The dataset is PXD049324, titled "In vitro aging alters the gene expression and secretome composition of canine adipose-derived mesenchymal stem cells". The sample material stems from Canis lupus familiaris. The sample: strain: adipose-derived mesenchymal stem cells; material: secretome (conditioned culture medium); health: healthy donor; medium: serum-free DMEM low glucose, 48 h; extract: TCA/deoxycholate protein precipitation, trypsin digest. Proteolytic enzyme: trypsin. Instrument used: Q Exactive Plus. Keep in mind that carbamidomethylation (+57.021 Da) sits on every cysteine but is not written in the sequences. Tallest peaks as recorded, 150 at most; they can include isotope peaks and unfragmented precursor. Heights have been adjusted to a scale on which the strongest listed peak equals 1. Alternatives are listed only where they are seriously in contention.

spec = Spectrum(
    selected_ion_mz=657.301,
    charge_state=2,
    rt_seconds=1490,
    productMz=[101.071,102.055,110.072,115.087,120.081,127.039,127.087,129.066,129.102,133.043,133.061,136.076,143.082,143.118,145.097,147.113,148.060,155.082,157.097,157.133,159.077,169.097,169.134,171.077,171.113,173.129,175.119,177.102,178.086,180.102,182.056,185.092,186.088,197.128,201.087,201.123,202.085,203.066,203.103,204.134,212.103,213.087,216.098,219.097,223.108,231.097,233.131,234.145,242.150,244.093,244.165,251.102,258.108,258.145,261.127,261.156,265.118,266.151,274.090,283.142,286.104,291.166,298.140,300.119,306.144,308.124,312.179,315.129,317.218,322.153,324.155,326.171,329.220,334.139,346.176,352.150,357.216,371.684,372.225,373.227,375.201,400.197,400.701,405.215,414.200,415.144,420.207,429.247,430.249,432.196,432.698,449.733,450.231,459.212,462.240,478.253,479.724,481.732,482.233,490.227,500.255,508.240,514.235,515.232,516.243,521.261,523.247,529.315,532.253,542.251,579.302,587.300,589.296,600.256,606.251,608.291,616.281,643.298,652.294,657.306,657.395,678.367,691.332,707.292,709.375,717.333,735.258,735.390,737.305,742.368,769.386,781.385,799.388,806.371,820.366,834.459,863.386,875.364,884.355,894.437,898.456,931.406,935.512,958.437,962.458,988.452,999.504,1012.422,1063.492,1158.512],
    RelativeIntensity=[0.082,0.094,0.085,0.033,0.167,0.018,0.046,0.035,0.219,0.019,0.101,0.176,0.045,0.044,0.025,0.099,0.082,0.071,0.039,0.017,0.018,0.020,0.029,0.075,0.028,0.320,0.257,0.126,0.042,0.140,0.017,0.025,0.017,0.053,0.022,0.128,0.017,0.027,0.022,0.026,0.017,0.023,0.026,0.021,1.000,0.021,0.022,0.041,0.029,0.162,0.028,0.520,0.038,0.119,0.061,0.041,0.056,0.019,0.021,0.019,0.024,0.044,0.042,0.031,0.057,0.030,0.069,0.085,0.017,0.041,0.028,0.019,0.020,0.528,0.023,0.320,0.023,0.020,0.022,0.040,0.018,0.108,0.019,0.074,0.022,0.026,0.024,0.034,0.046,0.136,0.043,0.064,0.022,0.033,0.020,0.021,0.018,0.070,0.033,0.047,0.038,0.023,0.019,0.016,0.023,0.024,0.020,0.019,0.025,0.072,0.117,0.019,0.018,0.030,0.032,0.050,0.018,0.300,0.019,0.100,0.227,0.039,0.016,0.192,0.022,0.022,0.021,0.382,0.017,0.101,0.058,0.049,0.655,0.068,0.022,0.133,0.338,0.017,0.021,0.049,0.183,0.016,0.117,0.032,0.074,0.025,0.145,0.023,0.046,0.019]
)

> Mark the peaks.
175.119 y1 +R; 312.179 y2 +H; 459.212 y3 +M[+15.9949]; 606.251 y4 +M[+15.9949]; 707.292 y5 +T; 806.371 y6 +V; 863.386 y7 +G; 432.196 y7^2; 962.458 y8 +V; 481.732 y8^2; 1063.492 y9 +T; 532.253 y9^2; 251.102 b2 +SY; 352.150 b3 +T; 508.240 b5 +VG; 542.251 y4-CH4SO; 643.298 y5-CH4SO; 742.368 y6-CH4SO; 799.388 y7-CH4SO; 400.197 y7-CH4SO^2; 898.456 y8-CH4SO; 449.733 y8-CH4SO^2; 999.504 y9-CH4SO; 500.255 y9-CH4SO^2; 523.247 y9-H2O^2; 334.139 b3-H2O; 490.227 b5-H2O; 589.296 b6-H2O; 223.108 a2; 324.155 a3; 657.306 parent^2; 258.145 internal TVG; 357.216 internal TVGV; 110.072 immonium H; 136.076 immonium Y; 400.701 y7-CH4SO^2+i; 432.698 y7^2+i; 450.231 y8-CH4SO^2+i; 482.233 y8^2+i

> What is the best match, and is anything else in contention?
SYTVGVTM[+15.9949]M[+15.9949]HR [very strong]

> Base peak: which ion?
For m/z 223.108, the assignment is a2: the first 2 residues (SY), charge 1+, minus CO.

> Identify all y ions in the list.
y1, y2, y3, y4, y5, y6, y7, y8 and y9.